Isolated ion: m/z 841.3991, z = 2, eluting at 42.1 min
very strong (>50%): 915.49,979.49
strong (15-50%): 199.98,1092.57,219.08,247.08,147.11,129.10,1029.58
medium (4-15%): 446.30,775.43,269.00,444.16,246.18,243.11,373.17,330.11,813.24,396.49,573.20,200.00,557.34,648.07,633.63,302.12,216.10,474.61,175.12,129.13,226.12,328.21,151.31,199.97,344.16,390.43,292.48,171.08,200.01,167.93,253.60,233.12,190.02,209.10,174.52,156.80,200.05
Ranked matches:
#1 DMTNQLGM[Oxidation]SNQSIVK	99%
Mods: oxidation on M8; Share of listed intensity explained: 65%; Protein: Flagellar M-ring protein (fliF, A0A0B7GQF1); Residues the ladder does not order: D1-M2, T3-Q5, G7-M8, S9-Q11, S12-I13
Peak identities: y9-CH4SO (915.49); y9 (979.49); y10 (1092.57); a2 (219.08); b2 (247.08); y1 (147.11); y1-H2O (129.10); y4 (446.30); y7 (775.43); b4-H2O (444.16); y2 (246.18); internal NQ (243.11); b3-H2O (330.11); b5-NH3 (573.20); y5-NH3 (557.34); internal TN (216.10); internal TNQ (344.16)

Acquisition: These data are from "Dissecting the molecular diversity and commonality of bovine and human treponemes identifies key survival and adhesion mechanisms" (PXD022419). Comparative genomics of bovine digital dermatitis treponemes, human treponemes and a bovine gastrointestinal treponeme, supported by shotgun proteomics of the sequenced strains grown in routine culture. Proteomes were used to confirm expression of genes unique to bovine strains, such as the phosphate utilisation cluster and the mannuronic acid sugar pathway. Experimental condition: organism: Treponema phagedenis; material: cell pellet. The proteins underwent trypsin digestion. MS instrument: Q Exactive.